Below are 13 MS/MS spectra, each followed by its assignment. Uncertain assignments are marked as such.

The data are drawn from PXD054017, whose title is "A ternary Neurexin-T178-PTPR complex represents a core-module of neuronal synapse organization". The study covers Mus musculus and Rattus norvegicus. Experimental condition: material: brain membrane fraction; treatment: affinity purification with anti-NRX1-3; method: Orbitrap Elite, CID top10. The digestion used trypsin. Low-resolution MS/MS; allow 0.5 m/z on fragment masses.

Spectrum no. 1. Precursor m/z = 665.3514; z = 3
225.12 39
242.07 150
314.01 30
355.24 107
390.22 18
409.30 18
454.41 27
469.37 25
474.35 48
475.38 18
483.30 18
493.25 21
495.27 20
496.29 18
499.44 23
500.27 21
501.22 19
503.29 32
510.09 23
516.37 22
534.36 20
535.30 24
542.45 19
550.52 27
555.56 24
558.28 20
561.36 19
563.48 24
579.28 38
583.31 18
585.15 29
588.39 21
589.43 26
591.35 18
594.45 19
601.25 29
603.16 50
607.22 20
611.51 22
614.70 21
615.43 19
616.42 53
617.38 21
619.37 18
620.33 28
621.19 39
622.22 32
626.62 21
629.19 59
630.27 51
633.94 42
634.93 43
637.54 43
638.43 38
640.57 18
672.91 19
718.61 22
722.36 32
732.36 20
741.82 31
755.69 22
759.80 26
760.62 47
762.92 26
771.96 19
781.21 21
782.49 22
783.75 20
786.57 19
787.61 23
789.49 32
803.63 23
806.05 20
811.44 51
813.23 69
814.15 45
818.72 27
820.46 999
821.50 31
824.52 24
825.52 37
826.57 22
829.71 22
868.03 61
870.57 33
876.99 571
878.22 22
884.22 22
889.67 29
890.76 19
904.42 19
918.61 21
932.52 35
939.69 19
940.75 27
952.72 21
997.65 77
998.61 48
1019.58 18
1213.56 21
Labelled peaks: no ion series assigned
Call: unknown
Observed mass: 1993.032 Da

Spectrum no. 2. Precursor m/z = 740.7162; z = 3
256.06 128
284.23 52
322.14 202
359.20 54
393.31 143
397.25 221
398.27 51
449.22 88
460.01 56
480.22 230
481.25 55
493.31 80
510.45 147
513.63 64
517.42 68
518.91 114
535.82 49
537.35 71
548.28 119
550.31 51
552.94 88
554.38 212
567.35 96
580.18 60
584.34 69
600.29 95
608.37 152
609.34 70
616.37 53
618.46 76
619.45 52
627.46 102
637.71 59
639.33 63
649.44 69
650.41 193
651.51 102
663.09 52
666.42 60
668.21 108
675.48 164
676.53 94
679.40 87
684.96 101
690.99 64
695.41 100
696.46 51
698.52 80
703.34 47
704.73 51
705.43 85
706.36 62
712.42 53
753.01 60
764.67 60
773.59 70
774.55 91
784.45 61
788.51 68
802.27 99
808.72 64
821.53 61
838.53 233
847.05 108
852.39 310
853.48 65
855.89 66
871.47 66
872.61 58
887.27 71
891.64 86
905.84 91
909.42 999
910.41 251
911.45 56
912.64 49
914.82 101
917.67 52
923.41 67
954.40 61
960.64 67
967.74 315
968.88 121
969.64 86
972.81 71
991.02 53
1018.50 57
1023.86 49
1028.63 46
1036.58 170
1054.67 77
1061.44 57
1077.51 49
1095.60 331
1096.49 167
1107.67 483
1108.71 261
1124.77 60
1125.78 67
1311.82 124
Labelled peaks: b2 at 284.23, y2 at 322.14, y3 at 393.31, b3 at 397.25, b3 isotope at 398.27, y4 at 480.22, y4 isotope at 481.25, b4 at 510.45, b10-H2O^2+ at 518.91, y9^2+ at 548.28, b11-H2O^2+ at 554.38, b5 at 567.35, y5 at 608.37, y5 isotope at 609.34, y11^2+ at 627.46, b6-H2O at 650.41, b6-H2O isotope at 651.51, b13^2+ at 684.96, b8 at 838.53, y16-H2O^2+ at 847.05, y7 at 852.39, y7 isotope at 853.48, y16^2+ at 855.89, y8 at 909.42, y8 isotope at 910.41, b17^2+ at 914.82, b9 at 967.74, b9 isotope at 968.88, b10-H2O at 1036.58, b10 at 1054.67, y9-H2O at 1077.51, y9 at 1095.60, y9 isotope at 1096.49, b11-H2O at 1107.67, b11-H2O isotope at 1108.71, b11 at 1125.78, b12 at 1311.82
Call: [+57.0215]-ILLLGTAVESAWGDEQSAFR
Estimated confidence: 70%
Not ruled out: another sequence or form (30%)
Observed mass: 2219.127 Da

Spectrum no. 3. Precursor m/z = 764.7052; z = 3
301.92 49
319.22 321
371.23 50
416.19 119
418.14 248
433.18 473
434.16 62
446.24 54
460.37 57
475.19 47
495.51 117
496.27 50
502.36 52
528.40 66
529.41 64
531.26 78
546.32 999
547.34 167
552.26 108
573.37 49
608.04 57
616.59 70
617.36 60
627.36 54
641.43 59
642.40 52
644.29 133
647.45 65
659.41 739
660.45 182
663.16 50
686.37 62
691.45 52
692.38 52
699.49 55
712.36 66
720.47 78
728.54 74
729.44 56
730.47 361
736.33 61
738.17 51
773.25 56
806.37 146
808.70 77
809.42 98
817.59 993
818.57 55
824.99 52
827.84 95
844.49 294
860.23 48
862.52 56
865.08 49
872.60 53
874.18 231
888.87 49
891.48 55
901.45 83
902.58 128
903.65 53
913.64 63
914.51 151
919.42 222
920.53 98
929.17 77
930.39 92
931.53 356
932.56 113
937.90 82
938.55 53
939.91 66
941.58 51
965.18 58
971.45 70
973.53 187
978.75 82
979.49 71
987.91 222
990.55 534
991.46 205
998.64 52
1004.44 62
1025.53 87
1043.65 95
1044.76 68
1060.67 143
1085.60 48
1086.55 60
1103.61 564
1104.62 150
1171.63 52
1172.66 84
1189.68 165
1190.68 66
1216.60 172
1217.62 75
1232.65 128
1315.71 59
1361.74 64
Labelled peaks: y3 or b2 at 319.22, y4-NH3 at 416.19, b3 at 418.14, y4 at 433.18, y4 isotope at 434.16, b4 at 475.19, y5-H2O at 528.40, y5 at 546.32, y5 isotope at 547.34, b10^2+ at 552.26, y6-H2O at 641.43, y6 at 659.41, y6 isotope at 660.45, b6 at 691.45, y7 at 730.47, b7 at 806.37, b15^2+ at 817.59, y8 at 844.49, b16^2+ at 874.18, b8-H2O at 901.45, y9-NH3 at 914.51, b8 at 919.42, b8 isotope at 920.53, b17^2+ at 930.39, y9 at 931.53, y9 isotope at 932.56, y18^2+ at 937.90, b9-NH3 at 973.53, b18-H2O^2+ or y19-H2O^2+ at 978.75, y19^2+ or b18^2+ at 987.91, b9 at 990.55, b9 isotope at 991.46, y10 at 1060.67, b10-H2O at 1085.60, b10-NH3 at 1086.55, b10 at 1103.61, b10 isotope at 1104.62, y11-H2O at 1171.63, y11 at 1189.68, y11 isotope at 1190.68, b11 at 1232.65, b12 at 1361.74
Call: [+57.0215]-FNVGTDDIAIEESNAIINDGK
Estimated confidence: 35%
Not ruled out: FNVGTD[+57.0215]DIAIEESNAIINDGK (25%); FNVGTDD[+57.0215]IAIEESNAIINDGK (15%); another sequence or form (25%)
The doubt is over which residue is modified.
Observed mass: 2291.094 Da

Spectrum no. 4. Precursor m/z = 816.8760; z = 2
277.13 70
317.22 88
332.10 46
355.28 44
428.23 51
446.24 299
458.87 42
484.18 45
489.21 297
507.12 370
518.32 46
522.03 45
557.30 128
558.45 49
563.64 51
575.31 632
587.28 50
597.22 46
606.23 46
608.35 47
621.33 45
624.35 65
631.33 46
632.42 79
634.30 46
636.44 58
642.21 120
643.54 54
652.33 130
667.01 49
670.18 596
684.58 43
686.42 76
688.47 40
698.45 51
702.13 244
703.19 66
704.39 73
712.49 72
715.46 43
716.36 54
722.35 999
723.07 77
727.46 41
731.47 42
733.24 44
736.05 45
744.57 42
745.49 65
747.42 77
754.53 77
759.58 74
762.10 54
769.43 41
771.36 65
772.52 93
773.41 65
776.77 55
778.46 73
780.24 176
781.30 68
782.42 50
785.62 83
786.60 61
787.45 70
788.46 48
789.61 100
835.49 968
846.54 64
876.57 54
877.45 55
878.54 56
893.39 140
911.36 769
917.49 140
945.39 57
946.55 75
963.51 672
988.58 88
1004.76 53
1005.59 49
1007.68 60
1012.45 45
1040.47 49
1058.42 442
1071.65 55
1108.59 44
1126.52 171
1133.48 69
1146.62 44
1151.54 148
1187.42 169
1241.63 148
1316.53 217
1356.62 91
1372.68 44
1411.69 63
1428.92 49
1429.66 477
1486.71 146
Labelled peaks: b2 at 277.13, y3 at 317.22, y4-H2O at 428.23, y4 at 446.24, b4-H2O at 489.21, b4 at 507.12, y5-H2O at 557.30, y5-H2O isotope at 558.45, y5 at 575.31, y10^2+ at 621.33, a5 at 642.21, b5-H2O at 652.33, b5 at 670.18, y6-H2O at 704.39, y6 at 722.35, b6-H2O at 780.24, y7 at 835.49, b7-H2O at 893.39, b7 at 911.36, y8-NH3 at 946.55, y8 at 963.51, b8-H2O at 1040.47, b8 at 1058.42, y9-H2O at 1108.59, y9 at 1126.52, b9 at 1187.42, y10 at 1241.63, b10 at 1316.53, y11 at 1356.62, b11 at 1429.66, b12 at 1486.71
Call: [+27.9949]-FTDDYQLFEELGK
Estimated confidence: 90%
Calculated mass: 1631.7355 Da
Intensity explained: 67%
Cleavages seen: 11 of 12
Observed mass: 1631.737 Da
Residues the ladder does not order: F1-T2

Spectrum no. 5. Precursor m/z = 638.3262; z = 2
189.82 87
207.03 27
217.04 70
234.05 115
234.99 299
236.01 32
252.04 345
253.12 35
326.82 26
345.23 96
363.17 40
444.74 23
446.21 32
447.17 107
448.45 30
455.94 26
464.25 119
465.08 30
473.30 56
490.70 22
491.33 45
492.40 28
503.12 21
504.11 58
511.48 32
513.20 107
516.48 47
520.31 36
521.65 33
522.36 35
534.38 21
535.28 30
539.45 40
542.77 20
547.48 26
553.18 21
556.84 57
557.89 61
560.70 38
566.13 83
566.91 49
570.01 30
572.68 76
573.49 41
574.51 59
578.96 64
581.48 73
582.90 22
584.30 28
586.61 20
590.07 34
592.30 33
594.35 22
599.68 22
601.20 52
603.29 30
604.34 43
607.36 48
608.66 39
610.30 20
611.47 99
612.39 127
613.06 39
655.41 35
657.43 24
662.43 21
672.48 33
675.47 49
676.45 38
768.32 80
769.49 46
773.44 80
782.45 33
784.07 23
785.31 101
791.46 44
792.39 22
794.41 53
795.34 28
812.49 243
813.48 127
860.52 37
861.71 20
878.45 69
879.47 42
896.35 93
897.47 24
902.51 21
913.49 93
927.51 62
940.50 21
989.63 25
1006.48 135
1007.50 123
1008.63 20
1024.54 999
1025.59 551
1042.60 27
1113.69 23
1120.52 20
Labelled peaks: y2 or b2-H2O at 234.05, b2-NH3 at 234.99, b2 at 252.04, y3-H2O at 345.23, y3 at 363.17, b4-H2O at 446.21, b4-NH3 at 447.17, b4 at 464.25, b4 isotope at 465.08, y4-H2O at 473.30, y4 at 491.33, b5-NH3 at 584.30, b5 at 601.20, y5 at 604.34, y6-H2O at 657.43, y6 at 675.47, b7-NH3 at 768.32, b7-NH3 isotope at 769.49, b7 at 785.31, y7-H2O at 794.41, y7 at 812.49, y7 isotope at 813.48, b8-NH3 at 896.35, b8-NH3 isotope at 897.47, b8 at 913.49, y8 at 927.51, y9-H2O at 1006.48, y9 at 1024.54, y9 isotope at 1025.59, b9 at 1042.60
Call: NHPN[+0.9840]HALKESK
Estimated confidence: 98%
Calculated mass: 1274.6367 Da
Intensity explained: 59%
Cleavages seen: 8 of 10
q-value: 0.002
Observed mass: 1274.638 Da
Residues the ladder does not order: N1-H2, S10-K11

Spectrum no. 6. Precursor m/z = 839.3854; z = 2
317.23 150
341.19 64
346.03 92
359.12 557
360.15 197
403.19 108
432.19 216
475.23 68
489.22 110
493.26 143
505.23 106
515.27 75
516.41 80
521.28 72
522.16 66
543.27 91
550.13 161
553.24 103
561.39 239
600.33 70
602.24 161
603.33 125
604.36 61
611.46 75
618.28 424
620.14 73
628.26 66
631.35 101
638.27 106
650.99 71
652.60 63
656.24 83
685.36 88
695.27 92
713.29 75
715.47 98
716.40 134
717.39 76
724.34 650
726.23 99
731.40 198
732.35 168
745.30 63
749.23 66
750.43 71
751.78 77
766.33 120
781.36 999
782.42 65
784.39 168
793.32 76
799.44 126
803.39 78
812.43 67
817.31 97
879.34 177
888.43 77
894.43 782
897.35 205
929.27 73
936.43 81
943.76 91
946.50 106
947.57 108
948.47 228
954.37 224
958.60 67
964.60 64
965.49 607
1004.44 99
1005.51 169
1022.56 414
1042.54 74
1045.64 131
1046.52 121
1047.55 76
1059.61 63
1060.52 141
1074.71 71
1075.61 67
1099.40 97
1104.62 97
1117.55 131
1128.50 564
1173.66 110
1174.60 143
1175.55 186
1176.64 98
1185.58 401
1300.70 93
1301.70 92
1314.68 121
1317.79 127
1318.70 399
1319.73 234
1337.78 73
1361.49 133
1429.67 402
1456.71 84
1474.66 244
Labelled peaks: y3 at 317.23, y4 at 432.19, b4-H2O at 475.23, b4 at 493.26, y5-H2O at 600.33, y5 at 618.28, a5 at 628.26, b5-H2O at 638.27, b5 at 656.24, y11^2+ at 715.47, b6-H2O at 766.33, y6 at 781.36, y6 isotope at 782.42, b6 at 784.39, b7-H2O at 879.34, y7 at 894.43, b7 at 897.35, y8-NH3 at 1005.51, y8 at 1022.56, b8-H2O at 1042.54, b8 at 1060.52, y9 at 1185.58, y10 at 1314.68, b10 at 1361.49, y11 at 1429.67, b11-H2O at 1456.71, b11 at 1474.66
Call: FTDEYQLYE[+57.0215]DIGK
Estimated confidence: 50%
Not ruled out: FTDEYQLYED[+57.0215]IGK (25%); another sequence or form (25%)
The doubt is over which residue is modified.
Observed mass: 1676.756 Da

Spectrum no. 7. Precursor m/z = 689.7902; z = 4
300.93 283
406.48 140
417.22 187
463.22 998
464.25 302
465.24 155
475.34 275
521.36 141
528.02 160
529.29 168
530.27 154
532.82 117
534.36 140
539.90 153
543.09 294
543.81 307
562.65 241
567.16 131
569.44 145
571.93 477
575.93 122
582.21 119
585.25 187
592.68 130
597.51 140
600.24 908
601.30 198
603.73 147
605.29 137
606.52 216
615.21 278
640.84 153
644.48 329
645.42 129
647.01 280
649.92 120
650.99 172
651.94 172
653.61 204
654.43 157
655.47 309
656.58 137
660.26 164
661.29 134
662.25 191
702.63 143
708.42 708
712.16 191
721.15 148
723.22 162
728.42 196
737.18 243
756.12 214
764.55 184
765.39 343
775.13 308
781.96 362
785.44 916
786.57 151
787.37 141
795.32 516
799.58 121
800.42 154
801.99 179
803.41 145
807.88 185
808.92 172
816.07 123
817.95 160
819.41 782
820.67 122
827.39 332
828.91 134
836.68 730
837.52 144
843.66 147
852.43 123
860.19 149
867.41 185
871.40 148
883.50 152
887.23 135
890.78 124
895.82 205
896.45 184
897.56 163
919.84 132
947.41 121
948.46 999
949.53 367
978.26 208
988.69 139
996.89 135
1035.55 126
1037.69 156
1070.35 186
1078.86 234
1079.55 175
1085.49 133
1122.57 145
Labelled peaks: y5 at 463.22, y5 isotope at 464.25, b11^2+ at 571.93, y6 at 600.24, y6 isotope at 601.30, y7 at 728.42, y16^2+ at 764.55, b23^3+ or b16-H2O^2+ at 765.39, y8 at 785.44, y8 isotope at 786.57, y17^2+ at 807.88, b17^2+ at 817.95, b8 at 819.41, y18^2+ at 836.68, y9 or b9 at 948.46, y10 at 1035.55, b10 at 1085.49, y11 at 1122.57
Call: SGQSSRSEQ[+0.9840]HGSSSGSSSSYGQHGSGSR
Estimated confidence: 60%
Not ruled out: SGQ[+0.9840]SSRSEQHGSSSGSSSSYGQHGSGSR (20%); another sequence or form (20%)
The doubt is over which residue is modified.
Observed mass: 2755.132 Da

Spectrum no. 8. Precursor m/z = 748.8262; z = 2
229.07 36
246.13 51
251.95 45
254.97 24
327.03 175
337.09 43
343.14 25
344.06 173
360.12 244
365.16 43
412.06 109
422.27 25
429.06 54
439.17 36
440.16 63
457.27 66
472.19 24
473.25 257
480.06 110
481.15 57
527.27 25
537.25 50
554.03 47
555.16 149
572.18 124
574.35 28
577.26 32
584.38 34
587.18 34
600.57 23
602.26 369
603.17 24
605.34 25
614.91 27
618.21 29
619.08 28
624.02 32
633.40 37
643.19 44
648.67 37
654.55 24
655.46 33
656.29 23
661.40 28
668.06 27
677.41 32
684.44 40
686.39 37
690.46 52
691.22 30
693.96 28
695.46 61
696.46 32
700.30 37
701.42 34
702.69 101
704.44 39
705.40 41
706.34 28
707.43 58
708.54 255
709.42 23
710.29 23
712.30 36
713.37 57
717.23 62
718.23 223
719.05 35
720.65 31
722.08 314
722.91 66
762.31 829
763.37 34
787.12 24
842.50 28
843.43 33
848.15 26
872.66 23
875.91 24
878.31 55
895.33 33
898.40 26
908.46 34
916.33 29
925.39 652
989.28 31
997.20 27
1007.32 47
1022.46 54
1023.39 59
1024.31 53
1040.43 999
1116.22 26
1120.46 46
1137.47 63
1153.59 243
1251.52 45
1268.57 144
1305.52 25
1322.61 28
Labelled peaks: y2 at 246.13, b3-NH3 at 327.03, y3-NH3 at 343.14, b3 at 344.06, y3 at 360.12, b4-H2O at 439.17, b4-NH3 at 440.16, b4 at 457.27, y4 at 473.25, b5-NH3 at 555.16, b5 at 572.18, y5 at 602.26, y5 isotope at 603.17, b6-H2O at 717.23, b6-NH3 at 718.23, b6-NH3 isotope at 719.05, y6 at 762.31, y6 isotope at 763.37, b7-NH3 at 878.31, b7 at 895.33, y7 at 925.39, b8-NH3 at 1007.32, y8-H2O at 1022.46, y8-NH3 at 1023.39, y8 at 1040.43, b9-NH3 at 1120.46, b9 at 1137.47, y9 at 1153.59, y10 at 1268.57, b11-NH3 at 1305.52, b11 at 1322.61
Call: [+57.0215]-NGDIDYC[+57.0215]ELNAR
Estimated confidence: 50%
Not ruled out: NGD[+57.0215]IDYC[+57.0215]ELNAR (5%); another sequence or form (45%)
The doubt is over which residue is modified.
Observed mass: 1495.638 Da

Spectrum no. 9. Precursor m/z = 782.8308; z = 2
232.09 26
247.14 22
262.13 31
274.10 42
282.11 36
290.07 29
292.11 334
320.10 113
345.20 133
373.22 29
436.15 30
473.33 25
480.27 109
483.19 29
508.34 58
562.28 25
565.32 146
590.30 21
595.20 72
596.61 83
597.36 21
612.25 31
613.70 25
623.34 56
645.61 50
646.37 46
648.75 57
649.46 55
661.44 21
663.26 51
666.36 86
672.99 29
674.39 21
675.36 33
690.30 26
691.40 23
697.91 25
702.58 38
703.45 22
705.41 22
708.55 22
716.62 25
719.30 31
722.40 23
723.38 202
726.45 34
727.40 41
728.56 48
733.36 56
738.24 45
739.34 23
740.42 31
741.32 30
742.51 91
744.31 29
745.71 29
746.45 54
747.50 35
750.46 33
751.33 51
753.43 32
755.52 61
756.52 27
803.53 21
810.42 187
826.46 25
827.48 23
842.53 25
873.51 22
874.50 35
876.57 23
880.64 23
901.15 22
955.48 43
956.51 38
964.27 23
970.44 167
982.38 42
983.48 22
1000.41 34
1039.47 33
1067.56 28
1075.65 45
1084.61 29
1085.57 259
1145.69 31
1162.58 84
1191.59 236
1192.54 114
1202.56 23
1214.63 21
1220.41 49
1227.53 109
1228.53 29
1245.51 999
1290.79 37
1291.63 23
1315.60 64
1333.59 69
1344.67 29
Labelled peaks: y2 at 232.09, a2 at 292.11, b2 at 320.10, y3 at 345.20, b3 at 480.27, y4 at 508.34, y5 at 565.32, b4 at 595.20, y6 at 666.36, y7-H2O at 705.41, y7 at 723.38, y8 at 810.42, y9 at 970.44, b8-H2O at 982.38, b8-H2O isotope at 983.48, b8 at 1000.41, y10-H2O at 1067.56, y10 at 1085.57, b10 at 1220.41, y11-H2O at 1227.53, y11 at 1245.51, b11-H2O at 1315.60, b11 at 1333.59, y12 at 1344.67
Call: [+57.0215]-YVC[+57.0215]DC[+57.0215]SGTGYLGR
Estimated confidence: 80%
Not ruled out: another sequence or form (20%)
Observed mass: 1563.647 Da

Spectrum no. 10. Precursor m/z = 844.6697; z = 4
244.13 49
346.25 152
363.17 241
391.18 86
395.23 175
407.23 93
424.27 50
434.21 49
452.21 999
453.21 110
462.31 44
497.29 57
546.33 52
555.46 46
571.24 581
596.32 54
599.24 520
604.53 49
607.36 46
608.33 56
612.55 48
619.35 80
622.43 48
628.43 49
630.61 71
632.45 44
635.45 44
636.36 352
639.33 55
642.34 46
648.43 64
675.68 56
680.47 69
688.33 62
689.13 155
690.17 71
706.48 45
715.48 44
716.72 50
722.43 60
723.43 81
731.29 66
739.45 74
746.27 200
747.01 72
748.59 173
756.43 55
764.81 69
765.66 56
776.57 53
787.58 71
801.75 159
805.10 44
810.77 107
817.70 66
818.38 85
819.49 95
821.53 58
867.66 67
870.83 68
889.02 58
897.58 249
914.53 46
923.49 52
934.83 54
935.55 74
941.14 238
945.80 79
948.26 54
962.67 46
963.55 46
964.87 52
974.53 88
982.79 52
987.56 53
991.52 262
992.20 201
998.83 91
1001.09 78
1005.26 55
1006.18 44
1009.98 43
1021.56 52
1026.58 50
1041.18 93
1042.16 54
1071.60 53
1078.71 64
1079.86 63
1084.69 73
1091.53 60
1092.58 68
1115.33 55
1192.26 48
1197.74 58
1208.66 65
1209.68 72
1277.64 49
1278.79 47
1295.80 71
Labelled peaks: no ion series assigned
Call: none found
Observed mass: 3374.650 Da

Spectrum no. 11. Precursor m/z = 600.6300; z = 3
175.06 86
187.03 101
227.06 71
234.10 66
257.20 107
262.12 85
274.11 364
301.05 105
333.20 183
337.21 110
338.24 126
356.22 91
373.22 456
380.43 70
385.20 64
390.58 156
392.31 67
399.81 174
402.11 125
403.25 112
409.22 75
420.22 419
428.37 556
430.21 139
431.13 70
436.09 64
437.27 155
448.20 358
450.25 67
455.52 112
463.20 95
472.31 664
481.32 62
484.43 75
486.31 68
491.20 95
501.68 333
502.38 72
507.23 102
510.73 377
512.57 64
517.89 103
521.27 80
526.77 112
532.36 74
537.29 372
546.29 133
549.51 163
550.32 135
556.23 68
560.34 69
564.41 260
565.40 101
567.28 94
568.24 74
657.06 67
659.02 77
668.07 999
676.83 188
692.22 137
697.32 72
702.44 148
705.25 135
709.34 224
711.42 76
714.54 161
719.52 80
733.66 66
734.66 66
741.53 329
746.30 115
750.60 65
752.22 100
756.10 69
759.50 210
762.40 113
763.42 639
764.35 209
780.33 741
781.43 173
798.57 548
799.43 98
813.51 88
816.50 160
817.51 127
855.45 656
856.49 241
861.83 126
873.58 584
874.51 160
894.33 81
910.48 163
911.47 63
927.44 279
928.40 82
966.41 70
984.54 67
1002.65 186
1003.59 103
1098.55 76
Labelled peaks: b2 at 187.03, b8-H2O^2+ at 428.37, b8^2+ at 437.27, b9^2+ at 501.68, y8^2+ at 521.27, b5-H2O at 532.36, y6 at 798.57, y6 isotope at 799.43, b8 at 873.58, b8 isotope at 874.51, y7 at 927.44, y7 isotope at 928.40, b9-H2O at 984.54, b9 at 1002.65, b9 isotope at 1003.59
Call: GEFSEPILEEDFLFK
Estimated confidence: 85%
Not ruled out: another sequence or form (15%)
Calculated mass: 1798.8665 Da
Intensity explained: 19%
Cleavages seen: 4 of 14
Observed mass: 1798.868 Da
Residues the ladder does not order: G1-E2, F3-I7, E10-K15

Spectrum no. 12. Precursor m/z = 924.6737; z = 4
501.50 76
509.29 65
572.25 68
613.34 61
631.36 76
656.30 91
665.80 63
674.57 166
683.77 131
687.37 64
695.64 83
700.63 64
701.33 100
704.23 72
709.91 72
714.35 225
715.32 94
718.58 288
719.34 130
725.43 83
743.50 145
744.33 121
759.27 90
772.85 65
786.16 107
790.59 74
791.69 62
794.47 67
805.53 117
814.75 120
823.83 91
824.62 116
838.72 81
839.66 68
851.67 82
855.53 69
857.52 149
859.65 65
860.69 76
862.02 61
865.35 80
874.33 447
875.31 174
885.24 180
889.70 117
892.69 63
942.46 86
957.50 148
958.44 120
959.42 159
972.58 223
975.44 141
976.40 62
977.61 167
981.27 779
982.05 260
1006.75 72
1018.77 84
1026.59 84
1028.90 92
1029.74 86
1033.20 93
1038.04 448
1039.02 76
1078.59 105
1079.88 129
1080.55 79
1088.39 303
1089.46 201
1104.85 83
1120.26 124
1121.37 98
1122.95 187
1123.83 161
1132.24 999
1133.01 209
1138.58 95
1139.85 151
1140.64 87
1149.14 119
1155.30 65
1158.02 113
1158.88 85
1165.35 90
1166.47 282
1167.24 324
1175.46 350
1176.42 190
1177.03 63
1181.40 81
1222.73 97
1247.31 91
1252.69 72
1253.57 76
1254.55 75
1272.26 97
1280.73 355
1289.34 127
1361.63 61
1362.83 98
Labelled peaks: no ion series assigned
Call: none found
Observed mass: 3694.666 Da

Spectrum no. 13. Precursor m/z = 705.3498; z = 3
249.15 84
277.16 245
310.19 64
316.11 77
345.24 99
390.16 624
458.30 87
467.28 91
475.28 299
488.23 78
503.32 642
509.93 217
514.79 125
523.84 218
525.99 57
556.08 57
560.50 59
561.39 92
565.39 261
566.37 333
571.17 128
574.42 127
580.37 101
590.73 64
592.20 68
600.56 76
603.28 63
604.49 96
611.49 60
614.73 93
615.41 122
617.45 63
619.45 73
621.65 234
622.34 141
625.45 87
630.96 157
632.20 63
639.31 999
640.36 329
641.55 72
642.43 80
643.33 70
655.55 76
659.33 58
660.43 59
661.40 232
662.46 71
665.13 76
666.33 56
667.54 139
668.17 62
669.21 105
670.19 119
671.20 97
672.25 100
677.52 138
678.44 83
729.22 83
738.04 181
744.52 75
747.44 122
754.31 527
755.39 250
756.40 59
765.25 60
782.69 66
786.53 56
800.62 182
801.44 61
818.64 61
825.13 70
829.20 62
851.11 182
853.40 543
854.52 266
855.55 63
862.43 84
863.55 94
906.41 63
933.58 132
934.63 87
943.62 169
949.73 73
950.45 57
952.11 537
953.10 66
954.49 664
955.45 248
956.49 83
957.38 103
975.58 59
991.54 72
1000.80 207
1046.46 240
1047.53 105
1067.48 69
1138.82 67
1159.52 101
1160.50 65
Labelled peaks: y2 at 310.19, b9^2+ at 488.23, b10-H2O^2+ at 514.79, b10^2+ at 523.84, b11^2+ at 580.37, b12^2+ at 630.96, y5 at 639.31, y5 isotope at 640.36, b14^2+ at 738.04, y6 at 754.31, b15^2+ at 786.53, y15^2+ at 851.11, y7 at 853.40, y7 isotope at 854.52, y17^2+ at 952.11, y8 at 954.49, y8 isotope at 955.45, y18^2+ at 1000.80, b10 at 1046.46, b10 isotope at 1047.53, y9 at 1067.48, b11 at 1159.52, b11 isotope at 1160.50
Call: LPSDFRGSDALTVDPTMYK with an M+1 precursor
Estimated confidence: 99%
Calculated mass: 2112.0198 Da
Intensity explained: 40%
Cleavages seen: 11 of 18
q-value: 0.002
Observed mass: 2113.028 Da (M+1 peak)
Residues the ladder does not order: S3-D4, F5-D9, T16-M17, Y18-K19